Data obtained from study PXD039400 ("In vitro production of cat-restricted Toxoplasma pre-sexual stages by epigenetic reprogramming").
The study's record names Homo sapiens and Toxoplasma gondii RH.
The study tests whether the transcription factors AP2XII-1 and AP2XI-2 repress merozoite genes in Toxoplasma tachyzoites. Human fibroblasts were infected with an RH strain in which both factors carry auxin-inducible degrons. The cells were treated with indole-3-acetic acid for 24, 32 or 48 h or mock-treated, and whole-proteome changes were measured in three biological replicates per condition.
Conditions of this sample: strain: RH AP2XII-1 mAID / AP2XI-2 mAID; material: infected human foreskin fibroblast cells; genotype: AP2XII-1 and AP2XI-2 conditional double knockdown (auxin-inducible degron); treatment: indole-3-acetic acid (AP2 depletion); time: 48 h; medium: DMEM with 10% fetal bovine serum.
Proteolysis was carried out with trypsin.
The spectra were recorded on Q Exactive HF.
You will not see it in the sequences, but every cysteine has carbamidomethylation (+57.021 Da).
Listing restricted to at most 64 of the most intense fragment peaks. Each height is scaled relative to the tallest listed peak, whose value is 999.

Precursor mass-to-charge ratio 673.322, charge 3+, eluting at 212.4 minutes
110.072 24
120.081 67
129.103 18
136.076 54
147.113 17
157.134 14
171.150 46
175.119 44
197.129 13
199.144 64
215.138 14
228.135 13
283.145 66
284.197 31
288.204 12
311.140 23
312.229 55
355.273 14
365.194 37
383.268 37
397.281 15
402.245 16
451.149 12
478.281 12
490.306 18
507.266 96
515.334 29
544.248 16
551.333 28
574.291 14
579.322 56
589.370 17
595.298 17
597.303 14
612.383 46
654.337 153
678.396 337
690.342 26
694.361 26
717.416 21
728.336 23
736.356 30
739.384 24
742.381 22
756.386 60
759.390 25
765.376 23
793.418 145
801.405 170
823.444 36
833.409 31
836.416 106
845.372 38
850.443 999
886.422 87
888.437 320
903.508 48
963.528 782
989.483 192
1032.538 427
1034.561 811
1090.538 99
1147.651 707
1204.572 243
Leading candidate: SSM[+15.9949]EILHNTTSFFNAFR (99%)
Mods: oxidation on M3 | Formula: C89H132N24O28S | Matched intensity: 21% | Backbone bonds with an ion: 9 of 16 | Protein: Rhoptry protein ROP10 (BN1205_100620, A0A0F7V5I9) | Protein positions: 508-524 | Organism: Toxoplasma gondii
Ion assignments:
110.072 24 immonium H
120.081 67 immonium F
129.103 18 ?
136.076 54 ?
147.113 17 ?
157.134 14 ?
171.150 46 ?
175.119 44 y1
197.129 13 ?
199.144 64 ?
215.138 14 ?
228.135 13 ?
283.145 66 ?
284.197 31 ?
288.204 12 ?
311.140 23 ?
312.229 55 ?
355.273 14 ?
365.194 37 internal-LHN
383.268 37 ?
397.281 15 ?
402.245 16 ?
451.149 12 b4
478.281 12 internal-ILHN
490.306 18 ?
507.266 96 y4
515.334 29 ?
544.248 16 ?
551.333 28 ?
574.291 14 ?
579.322 56 ?
589.370 17 ?
595.298 17 ?
597.303 14 ?
612.383 46 ?
654.337 153 y5
678.396 337 ?
690.342 26 ?
694.361 26 ?
717.416 21 ?
728.336 23 ?
736.356 30 ?
739.384 24 ?
742.381 22 ?
756.386 60 ?
759.390 25 ?
765.376 23 ?
793.418 145 ?
801.405 170 y6
823.444 36 ?
833.409 31 ?
836.416 106 ?
845.372 38 ?
850.443 999 ?
886.422 87 ?
888.437 320 y7
903.508 48 ?
963.528 782 ?
989.483 192 y8
1032.538 427 ?
1034.561 811 ?
1090.538 99 y9
1147.651 707 ?
1204.572 243 y10